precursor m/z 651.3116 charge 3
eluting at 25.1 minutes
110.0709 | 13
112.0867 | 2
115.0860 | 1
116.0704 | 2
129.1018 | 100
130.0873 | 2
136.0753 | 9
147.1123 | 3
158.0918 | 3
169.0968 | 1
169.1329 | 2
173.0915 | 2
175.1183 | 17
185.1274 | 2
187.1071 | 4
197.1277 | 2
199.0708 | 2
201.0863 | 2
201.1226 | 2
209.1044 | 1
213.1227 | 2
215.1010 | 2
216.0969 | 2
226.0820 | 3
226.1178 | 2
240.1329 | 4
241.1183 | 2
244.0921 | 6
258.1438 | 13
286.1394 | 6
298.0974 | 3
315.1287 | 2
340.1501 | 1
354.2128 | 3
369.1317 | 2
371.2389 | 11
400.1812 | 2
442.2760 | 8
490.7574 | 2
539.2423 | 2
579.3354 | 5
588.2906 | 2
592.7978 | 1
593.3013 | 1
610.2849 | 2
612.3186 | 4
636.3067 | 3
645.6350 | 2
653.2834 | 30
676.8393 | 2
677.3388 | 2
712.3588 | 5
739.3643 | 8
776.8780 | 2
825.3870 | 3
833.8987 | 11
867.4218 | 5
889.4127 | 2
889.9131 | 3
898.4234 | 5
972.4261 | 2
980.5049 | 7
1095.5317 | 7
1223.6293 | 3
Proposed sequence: (cam)-VENEAEKDLQC(cam)HAPVR
Reliability: 0.85
Could also be: n/a
Calculated monoisotopic mass: 1950.9218 Da | Precursor mass error: -4.5 ppm | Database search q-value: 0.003 | Protein: Bromodomain-containing protein 7 (BRD7, Q9NPI1) | Location: 97-112 | Species: Homo sapiens
Matched peaks: imm. H (110.0709), imm. R-NH3 (112.0867), a_1 (129.1018), y_1-NH3 (158.0918), int AP (169.0968), int PV-CO (169.1329), int EA-CO (173.0915), y_1 (175.1183), int PV (197.1277), int EA (201.0863), int HA (209.1044), int EN-CO (216.0969), int EN-H2O (226.0820), int EN (244.0921), a_2 (258.1438), b_2 (286.1394), int C(cam)H (298.0974), int NEA (315.1287), y_3-NH3 (354.2128), int C(cam)HA (369.1317), y_3 (371.2389), b_3 (400.1812), y_4 (442.2760), y_8(2+) (490.7574), int LQC(cam)H (539.2423), y_5 (579.3354), y_10(2+) (612.3186), precursor-NH3(3+) (645.6350), y_11(2+) (676.8393), y_11(2+) isotope (677.3388), y_12(2+) (712.3588), y_6 (739.3643), y_13(2+) (776.8780), y_14-NH3(2+) (825.3870), y_14(2+) (833.8987), y_7 (867.4218), b_15(2+) (889.4127), y_15-NH3(2+) (889.9131), y_15(2+) (898.4234), b_8 (972.4261), y_8 (980.5049), y_9 (1095.5317), y_10 (1223.6293)

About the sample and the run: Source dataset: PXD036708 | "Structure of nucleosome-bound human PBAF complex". The sample is from Homo sapiens. The protease used was trypsin. The measurements used Q Exactive as the mass spectrometer and HCD for fragmentation.